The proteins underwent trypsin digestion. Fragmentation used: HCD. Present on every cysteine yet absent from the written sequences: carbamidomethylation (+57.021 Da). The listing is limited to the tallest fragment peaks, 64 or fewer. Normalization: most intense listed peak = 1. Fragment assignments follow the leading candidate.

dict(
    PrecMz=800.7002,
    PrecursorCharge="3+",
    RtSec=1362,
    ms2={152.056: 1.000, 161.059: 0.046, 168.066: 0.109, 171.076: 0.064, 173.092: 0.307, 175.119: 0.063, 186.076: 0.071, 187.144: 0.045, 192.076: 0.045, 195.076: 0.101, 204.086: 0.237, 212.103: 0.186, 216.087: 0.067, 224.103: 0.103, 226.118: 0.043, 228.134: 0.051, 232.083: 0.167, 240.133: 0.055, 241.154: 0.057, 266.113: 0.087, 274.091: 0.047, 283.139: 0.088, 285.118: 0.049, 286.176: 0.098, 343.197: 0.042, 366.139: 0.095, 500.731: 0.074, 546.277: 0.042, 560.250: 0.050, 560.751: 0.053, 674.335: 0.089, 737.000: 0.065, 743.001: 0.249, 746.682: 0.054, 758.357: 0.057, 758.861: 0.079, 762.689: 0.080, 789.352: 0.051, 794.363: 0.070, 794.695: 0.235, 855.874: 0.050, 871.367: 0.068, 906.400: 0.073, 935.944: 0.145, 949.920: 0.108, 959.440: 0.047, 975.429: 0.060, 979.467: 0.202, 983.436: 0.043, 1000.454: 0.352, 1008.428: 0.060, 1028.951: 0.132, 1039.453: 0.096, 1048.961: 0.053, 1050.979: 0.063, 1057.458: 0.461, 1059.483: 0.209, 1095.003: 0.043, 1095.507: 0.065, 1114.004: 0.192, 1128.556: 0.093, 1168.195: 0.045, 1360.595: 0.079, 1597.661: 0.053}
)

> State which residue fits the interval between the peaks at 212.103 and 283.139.
The difference is 71.036, which corresponds to alanine (A), residue mass 71.037.

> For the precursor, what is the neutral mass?
2399.079 Da [(m/z − 1.00728) × 3].

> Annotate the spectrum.
175.119  y(1) +R
546.277  y(4) +HFS
674.335  y(5) +Q
789.352  y(6) +D
1000.454  y(8) +PN
500.731  y(8)²⁺
1128.556  y(9) +K
758.357  y(12)²⁺ +CQV
935.944  y(16)²⁺
979.467  y(17)²⁺ +S
1059.483  y(18)²⁺ +C
1095.003  y(19)²⁺ +A
762.689  y(20)³⁺ +P
212.103  b(2) +NP
283.139  b(3) +A
983.436  y(8)-NH3
1050.979  y(18)-NH3²⁺
195.076  b(2)-NH3
266.113  b(3)-NH3
794.695  precursor-H2O³⁺
758.861  y(12)²⁺ iso1
1095.507  y(19)²⁺ iso1

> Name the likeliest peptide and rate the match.
NPACSGANICQVKPNDQHFSR
Certainty: near certain